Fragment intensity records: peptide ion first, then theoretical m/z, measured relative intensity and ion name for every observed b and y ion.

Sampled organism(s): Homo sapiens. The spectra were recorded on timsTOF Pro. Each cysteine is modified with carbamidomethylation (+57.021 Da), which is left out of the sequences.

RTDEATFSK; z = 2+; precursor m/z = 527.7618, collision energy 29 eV
BEGIN PEAKS
• 234.145 : 585 (y2)
• 381.213 : 667 (y3)
• 502.226 : 578 (b4)
• 553.298 : 837 (y5)
• 573.263 : 408 (b5)
• 674.310 : 538 (b6)
• 682.341 : 245 (y6)
• 797.368 : 1000 (y7)
• 821.379 : 544 (b7)
• 908.411 : 476 (b8)
END PEAKS

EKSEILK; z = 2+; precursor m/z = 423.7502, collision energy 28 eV
BEGIN PEAKS
• 260.197 : 1000 (y2)
• 373.281 : 698 (y3)
• 474.219 : 981 (b4)
• 502.324 : 557 (y4)
• 587.304 : 717 (b5)
• 589.356 : 85 (y5)
• 717.451 : 727 (y6)
END PEAKS

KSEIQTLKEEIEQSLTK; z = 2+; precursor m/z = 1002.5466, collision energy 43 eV
BEGIN PEAKS
• 216.134 : 565 (b2)
• 345.177 : 288 (b3)
• 448.277 : 525 (y4)
• 458.261 : 396 (b4)
• 576.335 : 927 (y5)
• 687.367 : 350 (b6)
• 705.378 : 729 (y6)
• 800.451 : 373 (b7)
• 818.462 : 390 (y7)
• 928.546 : 486 (b8)
• 947.504 : 1000 (y8)
• 1057.589 : 520 (b9)
• 1076.547 : 525 (y9)
• 1204.642 : 294 (y10)
• 1299.715 : 367 (b11)
• 1317.726 : 169 (y11)
• 1418.774 : 350 (y12)
END PEAKS

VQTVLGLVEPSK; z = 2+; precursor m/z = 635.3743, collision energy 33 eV
BEGIN PEAKS
• 329.182 : 817 (b3)
• 331.198 : 654 (y3)
• 428.250 : 586 (b4)
• 460.240 : 423 (y4)
• 559.309 : 625 (y5)
• 672.393 : 654 (y6)
• 729.414 : 808 (y7)
• 842.498 : 1000 (y8)
• 941.567 : 894 (y9)
• 1042.614 : 500 (y10)
• 1170.673 : 87 (y11)
END PEAKS

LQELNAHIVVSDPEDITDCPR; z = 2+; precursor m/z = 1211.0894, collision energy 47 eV
BEGIN PEAKS
• 432.202 : 1000 (y3)
• 598.320 : 698 (b5)
• 761.361 : 468 (y6)
• 806.416 : 87 (b7)
• 919.500 : 556 (b8)
• 1102.483 : 524 (y9)
• 1319.695 : 516 (b12)
• 1403.611 : 580 (y12)
• 1615.763 : 460 (y14)
END PEAKS

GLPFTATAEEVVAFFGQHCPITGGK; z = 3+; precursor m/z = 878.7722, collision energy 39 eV
BEGIN PEAKS
• 435.219 : 406 (y8^2)
• 475.287 : 594 (y5)
• 516.282 : 1000 (b5)
• 601.293 : 381 (y11^2)
• 688.366 : 300 (b7)
• 710.346 : 675 (y13^2)
• 732.371 : 306 (y7)
• 873.935 : 619 (y16^2)
• 973.975 : 906 (y18^2)
• 1024.499 : 562 (y19^2)
• 1054.510 : 156 (y10)
• 1060.017 : 881 (y20^2)
• 1110.541 : 538 (y21^2)
• 1184.076 : 238 (y22^2)
END PEAKS

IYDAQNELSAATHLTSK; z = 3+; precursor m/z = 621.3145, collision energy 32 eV
BEGIN PEAKS
• 335.193 : 533 (y3)
• 392.182 : 617 (b3)
• 448.277 : 491 (y4)
• 463.219 : 335 (b4)
• 579.312 : 892 (y11^2)
• 585.336 : 395 (y5)
• 636.333 : 856 (y12^2)
• 686.383 : 407 (y6)
• 700.362 : 695 (y13^2)
• 705.320 : 216 (b6)
• 757.420 : 557 (y7)
• 793.394 : 371 (y15^2)
• 828.457 : 617 (y8)
• 834.363 : 311 (b7)
• 874.926 : 527 (y16^2)
• 915.489 : 1000 (y9)
• 1028.573 : 623 (y10)
• 1157.616 : 377 (y11)
• 1271.659 : 276 (y12)
END PEAKS

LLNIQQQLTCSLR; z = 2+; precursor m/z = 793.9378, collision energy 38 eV
BEGIN PEAKS
• 341.218 : 785 (b3)
• 454.302 : 1000 (b4)
• 535.266 : 279 (y4)
• 636.313 : 348 (y5)
• 749.397 : 500 (y6)
• 877.456 : 494 (y7)
• 1005.515 : 240 (y8)
• 1133.573 : 253 (y9)
• 1212.641 : 481 (b10)
END PEAKS

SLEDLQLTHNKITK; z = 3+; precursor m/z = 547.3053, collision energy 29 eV
BEGIN PEAKS
• 541.819 : 559 (y9^2)
• 598.362 : 437 (y10^2)
• 603.382 : 310 (y5)
• 655.875 : 1000 (y11^2)
• 720.396 : 582 (y12^2)
• 776.938 : 441 (y13^2)
• 841.489 : 366 (y7)
• 954.573 : 253 (y8)
• 1082.632 : 333 (y9)
END PEAKS

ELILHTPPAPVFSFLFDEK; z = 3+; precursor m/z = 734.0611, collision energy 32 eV
BEGIN PEAKS
• 486.779 : 799 (b9^2)
• 516.755 : 827 (y8^2)
• 538.251 : 1000 (y4)
• 584.840 : 615 (b11^2)
• 606.361 : 268 (b5)
• 614.816 : 631 (y10^2)
• 651.335 : 279 (y5)
• 707.409 : 480 (b6)
• 798.403 : 380 (y6)
• 885.435 : 369 (y7)
• 972.551 : 615 (b9)
• 1032.504 : 441 (y8)
• 1131.572 : 229 (y9)
• 1168.672 : 357 (b11)
• 1228.625 : 129 (y10)
END PEAKS

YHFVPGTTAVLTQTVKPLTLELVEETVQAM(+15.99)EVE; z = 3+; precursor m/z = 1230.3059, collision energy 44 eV
BEGIN PEAKS
• 301.130 : 567 (b2)
• 448.198 : 695 (b3)
• 523.207 : 511 (y4)
• 547.266 : 709 (b4)
• 594.244 : 426 (y5)
• 722.303 : 646 (y6)
• 802.388 : 418 (b7)
• 821.371 : 688 (y7)
• 872.475 : 809 (b16^2)
• 903.436 : 404 (b8)
• 922.419 : 532 (y8)
• 977.543 : 752 (b18^2)
• 1037.535 : 603 (y18^2)
• 1051.461 : 964 (y9)
• 1186.625 : 340 (b11)
• 1255.207 : 1000 (b23^2)
• 1319.728 : 440 (b24^2)
• 1583.855 : 539 (b29^2)
• 1657.373 : 411 (b30^2)
END PEAKS

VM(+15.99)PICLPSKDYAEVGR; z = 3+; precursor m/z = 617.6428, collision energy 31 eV
BEGIN PEAKS
• 460.251 : 522 (y4)
• 531.289 : 384 (y5)
• 561.283 : 602 (y10^2)
• 694.352 : 370 (y6)
• 697.840 : 949 (y12^2)
• 730.363 : 391 (b6)
• 760.860 : 1000 (b13^2)
• 802.909 : 674 (y14^2)
• 809.379 : 457 (y7)
• 876.426 : 753 (y15^2)
• 1024.506 : 406 (y9)
• 1121.559 : 413 (y10)
END PEAKS

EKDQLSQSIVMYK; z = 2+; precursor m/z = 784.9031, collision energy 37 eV
BEGIN PEAKS
• 441.217 : 934 (y3)
• 501.230 : 1000 (b4)
• 540.285 : 571 (y4)
• 614.314 : 604 (b5)
• 653.369 : 824 (y5)
• 701.346 : 626 (b6)
• 740.401 : 780 (y6)
• 868.460 : 604 (y7)
• 955.492 : 736 (y8)
• 1029.521 : 385 (b9)
• 1068.576 : 549 (y9)
• 1311.661 : 736 (y11)
END PEAKS